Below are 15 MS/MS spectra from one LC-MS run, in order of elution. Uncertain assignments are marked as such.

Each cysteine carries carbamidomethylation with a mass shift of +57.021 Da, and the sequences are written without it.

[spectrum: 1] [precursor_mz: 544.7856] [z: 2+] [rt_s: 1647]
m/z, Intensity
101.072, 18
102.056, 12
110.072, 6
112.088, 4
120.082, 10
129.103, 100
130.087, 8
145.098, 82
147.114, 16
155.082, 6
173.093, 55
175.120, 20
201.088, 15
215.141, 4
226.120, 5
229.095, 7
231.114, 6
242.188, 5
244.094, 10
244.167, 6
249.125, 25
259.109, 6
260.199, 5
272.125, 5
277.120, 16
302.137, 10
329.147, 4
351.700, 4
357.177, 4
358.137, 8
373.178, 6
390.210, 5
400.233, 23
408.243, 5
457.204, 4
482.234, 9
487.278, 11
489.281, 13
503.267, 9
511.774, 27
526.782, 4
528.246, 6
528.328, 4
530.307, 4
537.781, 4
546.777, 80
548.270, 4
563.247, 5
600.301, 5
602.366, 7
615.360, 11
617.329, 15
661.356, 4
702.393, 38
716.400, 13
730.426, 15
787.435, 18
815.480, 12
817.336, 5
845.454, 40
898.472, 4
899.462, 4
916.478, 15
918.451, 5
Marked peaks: 129.103 = y1-H2O; 173.093 = a2; 101.072 = imm Q; 147.114 = y1; 201.088 = b2; 102.056 = imm E; 130.087 = y1-NH3; 548.270 = y5; 661.356 = y6; 329.147 = b3
Call: AEQVLTNADK
Match confidence: 90%
Molecular formula: C45H77N13O18 | Intensity explained: 26% | Bonds covered: 5 of 9 | From protein: Fimbrin (SAC6, A0A1D8PPY8) | Neutral mass: 1087.557 Da
Apparently also in the isolation window: LKDQIVNTR/2 at m/z 543.82, with 175.120 = y1; 242.188 = b2; 390.210 = y3; 489.281 = y4; 602.366 = y5; 730.426 = y6; 845.454 = y7

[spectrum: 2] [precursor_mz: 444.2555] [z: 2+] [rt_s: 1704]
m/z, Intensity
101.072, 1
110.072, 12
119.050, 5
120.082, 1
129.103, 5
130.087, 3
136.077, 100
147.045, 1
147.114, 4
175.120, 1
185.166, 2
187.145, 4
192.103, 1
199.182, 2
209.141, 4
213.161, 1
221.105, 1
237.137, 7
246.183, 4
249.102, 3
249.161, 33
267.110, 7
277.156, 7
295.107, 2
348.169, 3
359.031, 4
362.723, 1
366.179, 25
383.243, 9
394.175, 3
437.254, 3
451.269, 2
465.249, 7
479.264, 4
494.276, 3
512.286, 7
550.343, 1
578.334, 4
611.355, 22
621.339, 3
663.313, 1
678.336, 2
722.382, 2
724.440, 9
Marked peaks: 136.077 = imm Y; 249.161 = a2; 366.179 = internal VEH; 611.355 = y5; 110.072 = imm H; 724.440 = y6; 383.243 = y3; 237.137 = internal HV; 512.286 = y4; 465.249 = internal VEHV; 277.156 = b2; 267.110 = internal EH; 129.103 = y1-H2O; 147.114 = y1; 479.264 = internal LVEH; 209.141 = internal HV-CO; 246.183 = y2; 130.087 = y1-NH3; 249.102 = internal EH-H2O; 494.276 = y4-H2O; 348.169 = internal VEH-H2O; 185.166 = internal LV-CO; 362.723 = y6^2; 213.161 = internal LV
Call: YLVEHVK
Match confidence: 99%
Molecular formula: C42H66N10O11 | Intensity explained: 86% | Bonds covered: 6 of 6 | From protein: Large ribosomal subunit protein eL22 (RPL22B, A0A1D8PM41) | Neutral mass: 886.496 Da

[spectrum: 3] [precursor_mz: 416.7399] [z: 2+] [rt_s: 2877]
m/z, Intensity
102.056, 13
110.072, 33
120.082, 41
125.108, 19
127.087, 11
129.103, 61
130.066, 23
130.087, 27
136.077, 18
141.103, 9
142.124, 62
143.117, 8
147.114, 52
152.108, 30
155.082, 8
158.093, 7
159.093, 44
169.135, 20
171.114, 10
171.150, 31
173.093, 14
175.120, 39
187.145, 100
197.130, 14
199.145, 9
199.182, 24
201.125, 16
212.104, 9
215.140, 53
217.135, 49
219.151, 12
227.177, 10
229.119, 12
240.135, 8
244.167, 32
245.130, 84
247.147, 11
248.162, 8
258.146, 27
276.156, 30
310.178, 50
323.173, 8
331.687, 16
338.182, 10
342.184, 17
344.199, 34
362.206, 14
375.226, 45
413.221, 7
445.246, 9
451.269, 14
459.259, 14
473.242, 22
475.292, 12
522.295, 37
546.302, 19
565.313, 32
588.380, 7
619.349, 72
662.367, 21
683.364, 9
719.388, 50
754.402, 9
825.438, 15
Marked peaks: 719.388 = y6; 175.120 = y1; 565.313 = y4; 662.367 = y5; 136.077 = imm Y; 331.687 = y5^2; 451.269 = y3; 171.114 = b2; 338.182 = y2; 323.173 = y5-NH3^2; 143.117 = a2; 158.093 = y1-NH3
Call: IGPNLYR
Match confidence: 90%
Molecular formula: C38H61N11O10 | Intensity explained: 14% | Bonds covered: 6 of 6 | From protein: Uncharacterized protein (CAALFM_C205980CA, A0A1D8PHJ4) | Neutral mass: 831.465 Da
Apparently also in the isolation window: VVLIAAHGNSLR/3 at m/z 417.25, with 199.145 = b2; 546.302 = y5; 683.364 = y6; 754.402 = y7; 825.438 = y8

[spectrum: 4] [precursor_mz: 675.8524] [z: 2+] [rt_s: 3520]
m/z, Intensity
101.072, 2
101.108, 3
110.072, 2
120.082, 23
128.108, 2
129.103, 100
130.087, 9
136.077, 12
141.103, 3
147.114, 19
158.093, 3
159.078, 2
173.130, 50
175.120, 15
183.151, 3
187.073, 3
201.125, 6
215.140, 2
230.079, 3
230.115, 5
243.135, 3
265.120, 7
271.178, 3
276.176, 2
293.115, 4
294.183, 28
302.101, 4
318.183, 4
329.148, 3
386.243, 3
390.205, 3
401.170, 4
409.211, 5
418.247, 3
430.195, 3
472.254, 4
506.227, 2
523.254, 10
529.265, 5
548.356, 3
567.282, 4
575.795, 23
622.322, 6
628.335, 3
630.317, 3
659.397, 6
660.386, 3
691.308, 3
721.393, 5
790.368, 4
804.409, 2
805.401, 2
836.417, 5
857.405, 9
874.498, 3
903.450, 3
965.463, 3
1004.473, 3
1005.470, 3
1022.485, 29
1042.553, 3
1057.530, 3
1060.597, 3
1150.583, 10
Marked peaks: 129.103 = y1-H2O; 173.130 = a2; 1022.485 = y9; 294.183 = y2; 120.082 = imm F; 575.795 = y10^2; 147.114 = y1; 1150.583 = y10; 523.254 = y4; 130.087 = y1-NH3; 622.322 = y5; 201.125 = b2; 721.393 = y6; 529.265 = b10^2; 836.417 = y7; 409.211 = y3; 401.170 = internal GEDV; 567.282 = y10-NH3^2; 302.101 = internal GED; 1057.530 = b10; 386.243 = b4; 1005.470 = y9-H2O+i; 230.079 = internal ND; 329.148 = internal VND; 630.317 = b6; 965.463 = y8; 430.195 = internal KGED; 187.073 = internal GE; 1004.473 = y9-H2O; 101.108 = imm K; 506.227 = y4-NH3; 159.078 = internal GE-CO
Call: SIKGEDVVNDFK
Match confidence: 99%
Molecular formula: C59H95N15O21 | Intensity explained: 74% | Bonds covered: 10 of 11 | From protein: Snl1p (SNL1, Q59NB3) | Neutral mass: 1349.690 Da

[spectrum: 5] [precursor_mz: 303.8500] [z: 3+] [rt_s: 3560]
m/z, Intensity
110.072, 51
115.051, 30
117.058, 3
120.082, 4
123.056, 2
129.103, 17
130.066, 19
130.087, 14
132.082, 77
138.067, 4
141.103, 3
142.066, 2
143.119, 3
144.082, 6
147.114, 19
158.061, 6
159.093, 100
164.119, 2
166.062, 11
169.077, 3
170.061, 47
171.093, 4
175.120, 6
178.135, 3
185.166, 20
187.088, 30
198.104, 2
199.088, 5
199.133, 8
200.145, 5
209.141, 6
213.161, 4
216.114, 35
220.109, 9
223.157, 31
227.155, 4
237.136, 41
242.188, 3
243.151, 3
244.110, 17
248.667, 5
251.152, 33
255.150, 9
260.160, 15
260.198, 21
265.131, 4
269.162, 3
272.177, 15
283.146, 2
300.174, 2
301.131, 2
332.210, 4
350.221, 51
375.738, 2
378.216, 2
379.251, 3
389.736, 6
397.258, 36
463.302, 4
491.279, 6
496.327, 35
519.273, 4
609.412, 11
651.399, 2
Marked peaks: 159.093 = imm W; 350.221 = internal IVH; 110.072 = imm H; 397.258 = y3; 496.327 = y4; 115.051 = b2; 260.198 = y2; 147.114 = y1; 129.103 = y1-H2O; 130.087 = y1-NH3; 609.412 = y5; 199.133 = y3^2; 389.736 = y6-NH3^2; 248.667 = y4^2; 463.302 = internal IVHI; 242.188 = y2-H2O; 379.251 = y3-H2O; 301.131 = b3
Call: GGWIVHIK
Match confidence: 99%
Molecular formula: C44H68N12O9 | Intensity explained: 45% | Bonds covered: 6 of 7 | From protein: Glycine cleavage system H protein (GCV3, Q5AKX1) | Neutral mass: 908.528 Da

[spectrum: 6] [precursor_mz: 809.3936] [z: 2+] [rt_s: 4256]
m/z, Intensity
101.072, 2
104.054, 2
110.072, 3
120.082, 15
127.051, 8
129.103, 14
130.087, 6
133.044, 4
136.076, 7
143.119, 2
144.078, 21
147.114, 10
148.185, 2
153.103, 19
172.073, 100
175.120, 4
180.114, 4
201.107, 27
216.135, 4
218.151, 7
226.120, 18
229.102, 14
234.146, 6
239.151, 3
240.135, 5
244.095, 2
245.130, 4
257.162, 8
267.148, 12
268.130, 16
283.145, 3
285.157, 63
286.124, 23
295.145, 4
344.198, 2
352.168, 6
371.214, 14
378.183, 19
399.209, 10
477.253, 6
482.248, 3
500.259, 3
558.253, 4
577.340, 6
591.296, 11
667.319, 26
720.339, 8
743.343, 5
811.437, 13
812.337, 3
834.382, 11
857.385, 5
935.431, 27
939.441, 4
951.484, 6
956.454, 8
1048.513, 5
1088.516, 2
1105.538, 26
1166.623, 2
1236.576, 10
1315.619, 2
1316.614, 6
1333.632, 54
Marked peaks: 172.073 = b2; 285.157 = b3; 1333.632 = y12; 201.107 = internal PM-CO; 935.431 = y8; 1105.538 = y10; 667.319 = y12^2; 286.124 = internal PMG; 144.078 = a2; 378.183 = y3; 268.130 = b3-NH3; 129.103 = y1-H2O; 229.102 = internal PM; 267.148 = b3-H2O; 591.296 = y5; 834.382 = y7; 399.209 = internal GIPM; 147.114 = y1; 1236.576 = y11; 257.162 = a3; 720.339 = y6; 218.151 = y2; 1316.614 = y12-NH3; 477.253 = y4; 130.087 = y1-NH3; 1048.513 = y9; 133.044 = imm C(cam); 500.259 = internal PMGIT; 1315.619 = y12-H2O; 244.095 = internal NE; 1088.516 = y10-NH3; 104.054 = imm M
Call: NGIPMGITNENVCAK
Match confidence: 99%
Molecular formula: C66H112N20O23S2 | Intensity explained: 74% | Bonds covered: 13 of 14 | From protein: acetyl-CoA C-acyltransferase (FOX3, Q5AJ90) | Neutral mass: 1616.773 Da

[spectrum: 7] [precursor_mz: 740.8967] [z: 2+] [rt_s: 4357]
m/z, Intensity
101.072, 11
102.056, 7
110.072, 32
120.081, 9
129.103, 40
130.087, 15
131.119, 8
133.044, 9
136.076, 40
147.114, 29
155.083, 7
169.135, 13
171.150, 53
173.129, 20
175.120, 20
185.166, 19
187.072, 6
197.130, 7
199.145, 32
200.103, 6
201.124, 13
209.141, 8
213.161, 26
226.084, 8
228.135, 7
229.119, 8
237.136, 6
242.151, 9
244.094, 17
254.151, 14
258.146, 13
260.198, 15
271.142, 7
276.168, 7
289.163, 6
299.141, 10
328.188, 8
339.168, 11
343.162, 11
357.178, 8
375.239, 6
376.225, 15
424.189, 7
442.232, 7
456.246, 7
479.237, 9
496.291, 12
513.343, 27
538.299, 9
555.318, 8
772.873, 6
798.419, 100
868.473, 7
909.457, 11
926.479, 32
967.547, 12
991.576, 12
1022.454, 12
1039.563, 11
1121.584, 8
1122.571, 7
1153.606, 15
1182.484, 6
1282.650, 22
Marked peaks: 798.419 = y6; 171.150 = a2; 136.076 = imm Y; 199.145 = b2; 926.479 = y7; 1282.650 = y10; 175.120 = y1; 1153.606 = y9; 343.162 = internal VEN; 1039.563 = y8; 101.072 = imm Q; 339.168 = internal ENL-H2O; 909.457 = y7-NH3; 538.299 = y4; 357.178 = internal ENL; 555.318 = b5; 328.188 = b3; 102.056 = imm E; 456.246 = internal VENL; 442.232 = b4; 424.189 = internal PYY; 276.168 = y2; 375.239 = y3
Call: VVENLQPYYVTR
Match confidence: 99%
Molecular formula: C68H105N17O20 | Intensity explained: 46% | Bonds covered: 9 of 11 | From protein: Rab proteins geranylgeranyltransferase component A (MRS6, O93831) | Neutral mass: 1479.779 Da
Apparently also in the isolation window: VLYIHQNVPGVLK/2 at m/z 740.44, with 147.114 = y1; 213.161 = b2; 260.198 = y2; 376.225 = b3; 513.343 = y5; 868.473 = b7; 967.547 = b8; 991.576 = y9

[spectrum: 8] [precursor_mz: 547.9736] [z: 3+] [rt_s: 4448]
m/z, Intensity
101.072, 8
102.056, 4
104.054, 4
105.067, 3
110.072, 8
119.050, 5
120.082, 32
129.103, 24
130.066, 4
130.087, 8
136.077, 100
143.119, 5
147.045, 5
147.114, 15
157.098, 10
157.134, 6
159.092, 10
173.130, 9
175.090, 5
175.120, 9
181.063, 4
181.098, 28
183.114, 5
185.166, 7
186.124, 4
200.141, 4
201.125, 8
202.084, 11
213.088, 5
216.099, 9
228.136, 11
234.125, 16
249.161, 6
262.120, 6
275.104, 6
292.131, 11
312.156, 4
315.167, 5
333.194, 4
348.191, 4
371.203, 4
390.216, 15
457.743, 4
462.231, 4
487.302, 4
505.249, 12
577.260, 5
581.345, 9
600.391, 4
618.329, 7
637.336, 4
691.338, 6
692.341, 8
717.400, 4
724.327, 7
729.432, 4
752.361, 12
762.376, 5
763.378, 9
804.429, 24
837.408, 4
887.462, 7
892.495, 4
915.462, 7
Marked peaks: 120.082 = imm F; 129.103 = y1-H2O; 147.114 = y1; 173.130 = a2; 581.345 = y5; 201.125 = b2; 110.072 = imm H; 101.072 = imm Q; 130.087 = y1-NH3; 183.114 = b2-H2O; 371.203 = y3; 312.156 = b3-NH3
Call: LSQVLNGTFTPISHK
Match confidence: 90%
Molecular formula: C74H120N20O22 | Intensity explained: 22% | Bonds covered: 4 of 14 | From protein: Pentafunctional AROM polypeptide (ARO1, Q5AME2) | Neutral mass: 1640.899 Da

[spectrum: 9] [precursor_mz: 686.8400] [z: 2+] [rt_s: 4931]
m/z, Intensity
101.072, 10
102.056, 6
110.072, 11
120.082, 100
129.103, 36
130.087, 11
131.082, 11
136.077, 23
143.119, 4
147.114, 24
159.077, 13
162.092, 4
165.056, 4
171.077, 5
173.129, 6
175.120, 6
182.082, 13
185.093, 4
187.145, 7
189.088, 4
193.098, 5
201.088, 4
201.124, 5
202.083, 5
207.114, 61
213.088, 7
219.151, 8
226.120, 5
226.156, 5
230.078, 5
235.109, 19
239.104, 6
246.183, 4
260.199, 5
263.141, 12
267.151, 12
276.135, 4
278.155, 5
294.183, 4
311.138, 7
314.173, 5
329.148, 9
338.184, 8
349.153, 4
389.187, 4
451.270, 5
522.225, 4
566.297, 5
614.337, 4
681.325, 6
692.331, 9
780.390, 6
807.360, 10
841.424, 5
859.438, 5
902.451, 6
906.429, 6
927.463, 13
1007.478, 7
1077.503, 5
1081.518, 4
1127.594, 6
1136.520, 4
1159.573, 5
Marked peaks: 120.082 = imm F; 129.103 = y1-H2O; 147.114 = y1; 159.077 = b2; 927.463 = y8; 130.087 = y1-NH3; 131.082 = a2; 329.148 = b4-H2O; 780.390 = y7; 681.325 = y6; 566.297 = y5; 349.153 = internal SNF; 294.183 = y2
Call: SASTVFVDASNFK
Match confidence: 90%
Molecular formula: C61H93N15O21 | Intensity explained: 38% | Bonds covered: 7 of 12 | From protein: Uncharacterized protein (CAALFM_C105660CA, A0A1D8PDK7) | Neutral mass: 1371.665 Da

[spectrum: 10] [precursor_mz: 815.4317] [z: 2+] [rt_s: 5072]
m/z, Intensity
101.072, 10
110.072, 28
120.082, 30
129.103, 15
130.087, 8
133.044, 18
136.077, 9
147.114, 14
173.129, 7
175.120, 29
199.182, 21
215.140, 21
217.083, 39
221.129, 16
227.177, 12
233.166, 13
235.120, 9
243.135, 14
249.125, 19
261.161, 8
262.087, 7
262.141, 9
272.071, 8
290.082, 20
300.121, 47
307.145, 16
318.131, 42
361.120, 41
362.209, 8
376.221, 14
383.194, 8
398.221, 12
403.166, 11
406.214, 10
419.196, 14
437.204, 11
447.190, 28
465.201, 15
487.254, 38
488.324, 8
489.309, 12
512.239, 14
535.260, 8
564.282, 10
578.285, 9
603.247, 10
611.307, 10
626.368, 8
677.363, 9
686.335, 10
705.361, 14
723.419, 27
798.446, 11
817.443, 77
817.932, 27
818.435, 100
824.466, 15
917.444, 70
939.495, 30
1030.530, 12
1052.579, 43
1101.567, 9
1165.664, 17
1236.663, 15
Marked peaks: 300.121 = b3-H2O; 1052.579 = y10; 318.131 = b3; 217.083 = b2; 939.495 = y9; 120.082 = imm F; 110.072 = imm H; 447.190 = b4-H2O; 723.419 = y7; 1165.664 = y11; 824.466 = y8; 129.103 = y1-H2O; 465.201 = b4; 147.114 = y1; 376.221 = y4; 489.309 = y5; 437.204 = a4; 578.285 = b5; 362.209 = y7^2; 130.087 = y1-NH3; 626.368 = y6
Call: TDTFIIDTPHIGATK
Match confidence: 99%
Molecular formula: C73H116N18O24 | Intensity explained: 36% | Bonds covered: 11 of 14 | From protein: Acyl-coenzyme A oxidase (PXP2, Q5AJD6) | Neutral mass: 1628.849 Da

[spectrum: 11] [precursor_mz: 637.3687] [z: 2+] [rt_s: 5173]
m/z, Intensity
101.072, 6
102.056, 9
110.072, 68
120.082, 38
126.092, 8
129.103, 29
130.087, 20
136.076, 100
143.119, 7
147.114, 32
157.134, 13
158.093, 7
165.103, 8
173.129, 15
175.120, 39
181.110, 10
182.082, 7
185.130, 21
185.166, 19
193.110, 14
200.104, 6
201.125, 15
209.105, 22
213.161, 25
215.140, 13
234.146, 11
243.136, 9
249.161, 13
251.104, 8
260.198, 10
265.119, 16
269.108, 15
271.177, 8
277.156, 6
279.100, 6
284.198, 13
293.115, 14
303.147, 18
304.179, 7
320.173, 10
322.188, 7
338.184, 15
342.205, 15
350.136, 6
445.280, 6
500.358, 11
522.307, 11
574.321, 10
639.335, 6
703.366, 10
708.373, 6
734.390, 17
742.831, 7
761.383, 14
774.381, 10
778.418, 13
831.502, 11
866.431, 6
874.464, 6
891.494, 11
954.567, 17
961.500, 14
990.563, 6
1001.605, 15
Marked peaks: 136.076 = imm Y; 175.120 = y1; 303.147 = b2-NH3; 954.567 = y8; 342.205 = internal LDL; 500.358 = y4; 320.173 = b2; 774.381 = b6; 102.056 = imm E; 271.177 = y2-NH3; 158.093 = y1-NH3
Call: YRPELDLVLR
Match confidence: 90%
Molecular formula: C58H96N16O16 | Intensity explained: 25% | Bonds covered: 3 of 9 | From protein: ATP-binding cassette glutathione S-conjugate transporter (YCF1, A0A1D8PR42) | Neutral mass: 1272.723 Da

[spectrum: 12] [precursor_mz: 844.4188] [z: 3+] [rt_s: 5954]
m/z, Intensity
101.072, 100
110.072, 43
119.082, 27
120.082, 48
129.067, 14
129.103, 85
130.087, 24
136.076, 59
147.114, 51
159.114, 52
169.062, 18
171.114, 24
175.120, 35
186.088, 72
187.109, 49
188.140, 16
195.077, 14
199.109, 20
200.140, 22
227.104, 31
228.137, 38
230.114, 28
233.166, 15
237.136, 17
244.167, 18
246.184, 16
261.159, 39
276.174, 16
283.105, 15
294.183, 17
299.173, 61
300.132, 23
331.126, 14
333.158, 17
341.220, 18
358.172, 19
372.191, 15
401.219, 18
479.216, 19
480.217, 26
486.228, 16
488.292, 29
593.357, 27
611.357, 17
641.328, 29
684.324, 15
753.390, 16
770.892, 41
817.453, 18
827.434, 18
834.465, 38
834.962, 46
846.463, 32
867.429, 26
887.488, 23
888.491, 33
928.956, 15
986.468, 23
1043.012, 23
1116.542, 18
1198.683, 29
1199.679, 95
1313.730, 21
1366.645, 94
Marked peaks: 101.072 = imm Q; 136.076 = imm Y; 120.082 = imm F; 770.892 = y13^2; 175.120 = y1; 230.114 = b2; 358.172 = b3; 401.219 = y3; 827.434 = y7; 611.357 = y5
Call: TQQYLEDLPPKFEDSEPIPER
Match confidence: 90%
Molecular formula: C113H171N27O39 | Intensity explained: 19% | Bonds covered: 7 of 20 | From protein: Cytochrome c oxidase assembly protein COX20, mitochondrial (CAALFM_C702480WA, Q5AH72) | Neutral mass: 2530.235 Da

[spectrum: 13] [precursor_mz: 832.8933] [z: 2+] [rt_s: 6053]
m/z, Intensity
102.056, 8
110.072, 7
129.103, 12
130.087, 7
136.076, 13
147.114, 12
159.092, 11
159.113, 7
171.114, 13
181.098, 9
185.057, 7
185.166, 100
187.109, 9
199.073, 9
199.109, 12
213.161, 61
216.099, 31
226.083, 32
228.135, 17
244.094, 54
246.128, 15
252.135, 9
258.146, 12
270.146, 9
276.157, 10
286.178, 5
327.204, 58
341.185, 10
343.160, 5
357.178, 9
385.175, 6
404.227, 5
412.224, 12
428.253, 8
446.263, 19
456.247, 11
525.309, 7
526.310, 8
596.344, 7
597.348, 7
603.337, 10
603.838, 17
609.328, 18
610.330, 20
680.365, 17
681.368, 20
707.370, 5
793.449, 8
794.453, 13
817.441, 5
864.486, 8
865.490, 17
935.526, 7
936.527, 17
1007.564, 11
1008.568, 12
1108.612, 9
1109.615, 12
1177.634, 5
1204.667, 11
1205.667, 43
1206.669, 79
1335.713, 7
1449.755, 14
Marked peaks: 129.103 = y1-H2O; 147.114 = y1; 159.092 = imm W; 102.056 = imm E; 526.310 = y4-H2O; 110.072 = imm H; 130.087 = y1-NH3
Call: WDSGELSCVSIFHK
Match confidence: 60%
Neutral mass: 1663.772 Da

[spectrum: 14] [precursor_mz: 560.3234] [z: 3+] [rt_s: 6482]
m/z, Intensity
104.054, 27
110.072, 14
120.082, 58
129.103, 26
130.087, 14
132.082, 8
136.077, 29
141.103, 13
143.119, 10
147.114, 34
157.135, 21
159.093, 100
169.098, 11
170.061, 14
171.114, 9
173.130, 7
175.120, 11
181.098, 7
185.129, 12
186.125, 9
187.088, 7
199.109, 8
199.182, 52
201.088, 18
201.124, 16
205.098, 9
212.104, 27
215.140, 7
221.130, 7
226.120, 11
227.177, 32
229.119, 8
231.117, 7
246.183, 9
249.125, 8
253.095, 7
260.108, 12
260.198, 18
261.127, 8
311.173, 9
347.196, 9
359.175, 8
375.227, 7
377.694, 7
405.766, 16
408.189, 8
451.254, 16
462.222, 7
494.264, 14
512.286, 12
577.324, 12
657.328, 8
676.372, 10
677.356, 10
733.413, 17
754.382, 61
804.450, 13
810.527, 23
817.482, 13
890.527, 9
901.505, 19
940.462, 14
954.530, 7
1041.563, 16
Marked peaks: 199.182 = a2; 147.114 = y1; 227.177 = b2; 129.103 = y1-H2O; 260.198 = y2; 1041.563 = y9; 110.072 = imm H; 130.087 = y1-NH3; 512.286 = y4; 676.372 = y12^2; 311.173 = internal PNV; 954.530 = y8; 375.227 = y3
Call: ILTPNVSTDLLHDIK
Match confidence: 90%
Molecular formula: C75H127N19O24 | Intensity explained: 24% | Bonds covered: 8 of 14 | From protein: Signal recognition particle receptor subunit alpha homolog (SRP101, A0A1D8PP06) | Neutral mass: 1677.948 Da
Apparently also in the isolation window: AGMVVTFAPAGVTTEVK/3 at m/z 559.97, with 246.183 = y2; 260.108 = b3; 359.175 = b4; 577.324 = y5; 733.413 = y7; 804.450 = y8; 901.505 = y9

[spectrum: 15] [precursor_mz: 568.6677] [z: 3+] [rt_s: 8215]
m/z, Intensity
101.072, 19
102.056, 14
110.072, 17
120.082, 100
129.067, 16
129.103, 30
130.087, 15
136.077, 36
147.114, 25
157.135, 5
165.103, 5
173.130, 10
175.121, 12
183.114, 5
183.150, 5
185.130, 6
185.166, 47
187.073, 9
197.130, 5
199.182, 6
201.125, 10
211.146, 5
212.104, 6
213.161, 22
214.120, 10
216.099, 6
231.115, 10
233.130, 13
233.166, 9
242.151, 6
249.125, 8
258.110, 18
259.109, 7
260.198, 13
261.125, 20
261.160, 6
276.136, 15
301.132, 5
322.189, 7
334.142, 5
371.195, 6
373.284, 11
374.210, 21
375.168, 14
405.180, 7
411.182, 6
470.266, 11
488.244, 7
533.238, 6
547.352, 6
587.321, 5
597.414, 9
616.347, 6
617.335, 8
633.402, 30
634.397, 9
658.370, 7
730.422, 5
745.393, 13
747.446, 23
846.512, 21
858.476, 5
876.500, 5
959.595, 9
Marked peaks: 120.082 = imm F; 185.166 = a2; 136.077 = imm Y; 129.103 = y1-H2O; 633.402 = y5; 147.114 = y1; 747.446 = y6; 213.161 = b2; 374.210 = internal PYL; 846.512 = y7; 261.125 = internal PY; 101.072 = imm Q; 258.110 = internal AGE; 129.067 = internal AG; 276.136 = internal FQ; 130.087 = y1-NH3; 102.056 = imm E; 375.168 = internal NPY; 260.198 = y2; 745.393 = b7; 233.130 = internal PY-CO; 470.266 = b5; 373.284 = y3; 214.120 = internal VN; 187.073 = internal GE; 959.595 = y8; 617.335 = b6; 405.180 = internal EFQ; 242.151 = internal QI; 371.195 = internal LAGE; 212.104 = internal NP; 185.130 = internal LA; 334.142 = internal GEF; 730.422 = y6-NH3; 858.476 = b8; 157.135 = internal LA-CO
Call: VLAGEFQIVNPYLLK
Match confidence: 99%
Molecular formula: C82H130N18O21 | Intensity explained: 76% | Bonds covered: 10 of 14 | From protein: Ribonucleoside-diphosphate reductase (RNR1, Q5A0N3) | Neutral mass: 1702.981 Da

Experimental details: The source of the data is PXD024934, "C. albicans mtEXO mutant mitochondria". The sample was sourced from Candida albicans. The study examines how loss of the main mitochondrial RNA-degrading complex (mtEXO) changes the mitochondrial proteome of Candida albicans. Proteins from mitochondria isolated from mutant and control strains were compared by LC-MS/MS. Peptides were produced with trypsin as the protease. How were the spectra acquired? On LTQ Orbitrap Elite, using HCD.